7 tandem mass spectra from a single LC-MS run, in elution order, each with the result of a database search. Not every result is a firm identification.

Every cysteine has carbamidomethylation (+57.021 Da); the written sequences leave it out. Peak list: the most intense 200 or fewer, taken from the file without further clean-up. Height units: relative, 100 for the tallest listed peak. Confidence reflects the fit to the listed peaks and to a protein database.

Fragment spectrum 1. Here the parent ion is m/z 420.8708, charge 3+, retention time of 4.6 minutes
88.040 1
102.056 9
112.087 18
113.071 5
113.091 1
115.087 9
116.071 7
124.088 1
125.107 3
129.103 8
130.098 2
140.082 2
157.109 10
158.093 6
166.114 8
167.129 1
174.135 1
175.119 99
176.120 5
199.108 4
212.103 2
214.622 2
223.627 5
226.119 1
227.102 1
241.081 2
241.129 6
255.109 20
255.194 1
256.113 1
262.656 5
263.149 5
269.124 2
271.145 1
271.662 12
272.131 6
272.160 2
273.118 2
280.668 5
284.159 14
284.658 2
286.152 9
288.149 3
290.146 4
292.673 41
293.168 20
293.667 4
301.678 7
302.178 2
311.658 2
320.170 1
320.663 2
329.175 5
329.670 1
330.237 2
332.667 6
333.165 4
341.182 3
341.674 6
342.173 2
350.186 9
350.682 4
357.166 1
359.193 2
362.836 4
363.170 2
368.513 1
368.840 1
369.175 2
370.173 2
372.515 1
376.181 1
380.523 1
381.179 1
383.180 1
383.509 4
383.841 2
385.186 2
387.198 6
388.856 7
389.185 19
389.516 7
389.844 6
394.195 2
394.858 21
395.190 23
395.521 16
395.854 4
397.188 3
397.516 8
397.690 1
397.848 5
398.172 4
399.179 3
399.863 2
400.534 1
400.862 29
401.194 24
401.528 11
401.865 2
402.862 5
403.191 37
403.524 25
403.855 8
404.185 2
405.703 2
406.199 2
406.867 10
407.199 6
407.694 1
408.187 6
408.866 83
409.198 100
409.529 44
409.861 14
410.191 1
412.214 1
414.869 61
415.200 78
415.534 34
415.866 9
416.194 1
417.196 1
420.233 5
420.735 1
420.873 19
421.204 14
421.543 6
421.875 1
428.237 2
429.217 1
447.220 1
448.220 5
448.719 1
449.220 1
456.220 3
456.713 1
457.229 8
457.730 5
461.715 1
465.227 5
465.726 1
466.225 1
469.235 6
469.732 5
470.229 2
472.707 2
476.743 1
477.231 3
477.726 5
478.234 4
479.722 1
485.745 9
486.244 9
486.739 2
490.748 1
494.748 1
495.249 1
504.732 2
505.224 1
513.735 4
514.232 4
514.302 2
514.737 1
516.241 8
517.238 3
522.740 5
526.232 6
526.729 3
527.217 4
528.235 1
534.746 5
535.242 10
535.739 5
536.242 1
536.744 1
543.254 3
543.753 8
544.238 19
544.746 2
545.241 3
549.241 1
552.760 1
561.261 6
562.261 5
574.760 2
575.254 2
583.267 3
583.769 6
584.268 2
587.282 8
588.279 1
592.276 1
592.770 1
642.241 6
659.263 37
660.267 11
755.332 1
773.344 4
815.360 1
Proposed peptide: unidentified
Precursor neutral mass: 1259.591 Da

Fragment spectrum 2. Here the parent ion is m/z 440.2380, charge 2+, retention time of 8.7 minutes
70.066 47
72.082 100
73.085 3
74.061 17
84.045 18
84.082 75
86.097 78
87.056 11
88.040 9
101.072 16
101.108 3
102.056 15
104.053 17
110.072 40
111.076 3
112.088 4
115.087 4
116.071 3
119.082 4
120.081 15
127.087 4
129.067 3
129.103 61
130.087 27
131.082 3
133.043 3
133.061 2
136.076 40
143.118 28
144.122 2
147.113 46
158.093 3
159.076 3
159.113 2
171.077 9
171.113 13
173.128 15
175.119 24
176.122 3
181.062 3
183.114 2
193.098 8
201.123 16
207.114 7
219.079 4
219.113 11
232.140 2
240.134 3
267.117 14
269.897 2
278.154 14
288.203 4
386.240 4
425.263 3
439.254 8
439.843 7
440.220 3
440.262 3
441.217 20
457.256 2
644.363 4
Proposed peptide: no reliable match
Precursor neutral mass: 878.461 Da

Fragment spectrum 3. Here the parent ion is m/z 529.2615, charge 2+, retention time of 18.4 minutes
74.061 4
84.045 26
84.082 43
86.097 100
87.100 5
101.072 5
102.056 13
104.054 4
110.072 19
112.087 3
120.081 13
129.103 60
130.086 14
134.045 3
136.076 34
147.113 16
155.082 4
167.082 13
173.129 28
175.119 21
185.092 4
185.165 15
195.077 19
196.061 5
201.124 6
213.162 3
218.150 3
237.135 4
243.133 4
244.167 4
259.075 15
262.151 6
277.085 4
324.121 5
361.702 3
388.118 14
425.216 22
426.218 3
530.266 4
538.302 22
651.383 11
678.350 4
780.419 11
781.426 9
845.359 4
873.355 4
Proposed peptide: no reliable match
Precursor neutral mass: 1056.508 Da

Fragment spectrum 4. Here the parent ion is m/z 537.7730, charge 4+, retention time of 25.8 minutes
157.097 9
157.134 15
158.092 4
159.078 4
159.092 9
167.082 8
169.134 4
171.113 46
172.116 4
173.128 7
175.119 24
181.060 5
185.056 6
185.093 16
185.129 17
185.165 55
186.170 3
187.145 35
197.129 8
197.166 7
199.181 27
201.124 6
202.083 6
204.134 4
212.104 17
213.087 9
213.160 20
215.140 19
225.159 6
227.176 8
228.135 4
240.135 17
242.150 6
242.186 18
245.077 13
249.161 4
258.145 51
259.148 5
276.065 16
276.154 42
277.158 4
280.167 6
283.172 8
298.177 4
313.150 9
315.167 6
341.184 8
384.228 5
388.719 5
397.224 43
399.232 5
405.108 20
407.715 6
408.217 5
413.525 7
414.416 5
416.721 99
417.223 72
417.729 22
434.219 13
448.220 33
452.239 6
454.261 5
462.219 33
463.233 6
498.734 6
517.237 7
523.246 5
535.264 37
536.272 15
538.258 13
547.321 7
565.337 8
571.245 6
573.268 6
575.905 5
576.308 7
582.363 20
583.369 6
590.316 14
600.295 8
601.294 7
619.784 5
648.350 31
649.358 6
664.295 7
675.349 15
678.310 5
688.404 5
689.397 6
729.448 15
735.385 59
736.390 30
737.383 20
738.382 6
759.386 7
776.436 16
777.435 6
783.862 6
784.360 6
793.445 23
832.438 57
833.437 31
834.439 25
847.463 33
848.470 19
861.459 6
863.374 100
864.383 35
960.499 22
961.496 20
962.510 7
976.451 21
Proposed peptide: no confident match
Precursor neutral mass: 2147.063 Da

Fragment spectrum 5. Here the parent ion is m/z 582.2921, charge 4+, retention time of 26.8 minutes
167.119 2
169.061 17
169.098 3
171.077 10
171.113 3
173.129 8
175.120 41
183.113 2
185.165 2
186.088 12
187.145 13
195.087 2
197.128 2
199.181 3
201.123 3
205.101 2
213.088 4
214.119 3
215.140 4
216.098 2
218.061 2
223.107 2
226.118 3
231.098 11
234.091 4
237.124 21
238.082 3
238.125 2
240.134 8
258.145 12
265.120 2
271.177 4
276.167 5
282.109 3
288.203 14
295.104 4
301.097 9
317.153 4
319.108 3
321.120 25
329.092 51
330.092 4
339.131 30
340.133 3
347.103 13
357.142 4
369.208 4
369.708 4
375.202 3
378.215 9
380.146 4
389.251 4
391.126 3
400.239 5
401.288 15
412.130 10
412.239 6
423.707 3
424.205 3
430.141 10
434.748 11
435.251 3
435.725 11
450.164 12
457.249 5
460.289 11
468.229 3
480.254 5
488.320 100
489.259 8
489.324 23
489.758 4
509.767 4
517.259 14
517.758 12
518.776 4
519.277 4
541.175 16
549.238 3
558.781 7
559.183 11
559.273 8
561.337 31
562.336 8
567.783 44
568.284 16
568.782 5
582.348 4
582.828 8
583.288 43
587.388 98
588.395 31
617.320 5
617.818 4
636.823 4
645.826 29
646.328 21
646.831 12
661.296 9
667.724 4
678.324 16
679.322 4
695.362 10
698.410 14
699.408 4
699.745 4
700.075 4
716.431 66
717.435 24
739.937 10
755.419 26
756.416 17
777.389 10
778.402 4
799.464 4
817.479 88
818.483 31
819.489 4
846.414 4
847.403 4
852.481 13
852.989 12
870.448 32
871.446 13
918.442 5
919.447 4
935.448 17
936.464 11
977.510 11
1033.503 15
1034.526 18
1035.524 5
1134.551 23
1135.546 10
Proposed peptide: none found
Precursor neutral mass: 2325.139 Da

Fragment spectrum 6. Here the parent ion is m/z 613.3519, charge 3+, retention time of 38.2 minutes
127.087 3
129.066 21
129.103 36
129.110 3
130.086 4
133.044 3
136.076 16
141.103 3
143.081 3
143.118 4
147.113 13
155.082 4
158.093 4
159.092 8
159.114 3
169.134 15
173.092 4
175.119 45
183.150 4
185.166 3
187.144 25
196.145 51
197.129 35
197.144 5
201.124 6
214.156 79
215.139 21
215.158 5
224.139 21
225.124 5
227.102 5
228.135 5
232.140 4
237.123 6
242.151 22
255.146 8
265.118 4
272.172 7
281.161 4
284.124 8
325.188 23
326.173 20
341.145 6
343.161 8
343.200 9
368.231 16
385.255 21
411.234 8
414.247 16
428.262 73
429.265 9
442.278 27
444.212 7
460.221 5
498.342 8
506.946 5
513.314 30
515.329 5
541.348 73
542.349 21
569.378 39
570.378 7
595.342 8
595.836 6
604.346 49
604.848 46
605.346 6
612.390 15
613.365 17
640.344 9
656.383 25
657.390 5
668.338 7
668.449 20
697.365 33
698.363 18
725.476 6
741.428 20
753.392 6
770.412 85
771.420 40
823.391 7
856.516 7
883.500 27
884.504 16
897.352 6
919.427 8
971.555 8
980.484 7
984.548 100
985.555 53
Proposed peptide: unknown
Precursor neutral mass: 1837.034 Da

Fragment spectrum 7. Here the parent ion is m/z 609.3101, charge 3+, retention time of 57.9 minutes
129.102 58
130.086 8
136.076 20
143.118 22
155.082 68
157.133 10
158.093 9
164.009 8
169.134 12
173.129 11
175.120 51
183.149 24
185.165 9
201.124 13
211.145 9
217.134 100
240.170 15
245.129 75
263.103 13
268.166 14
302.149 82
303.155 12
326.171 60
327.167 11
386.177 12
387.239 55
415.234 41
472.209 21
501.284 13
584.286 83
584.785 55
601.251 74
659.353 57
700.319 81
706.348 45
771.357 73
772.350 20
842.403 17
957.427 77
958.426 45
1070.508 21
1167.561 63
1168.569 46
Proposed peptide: unknown
Precursor neutral mass: 1824.908 Da

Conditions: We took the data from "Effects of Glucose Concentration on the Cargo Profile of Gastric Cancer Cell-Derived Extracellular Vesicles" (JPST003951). The sample is from Mus musculus. Experimental condition: strain: GAN-KP gastric cancer cells; material: extracellular vesicles from conditioned medium. Peptides were generated by digestion with trypsin. The spectra were recorded on Q Exactive.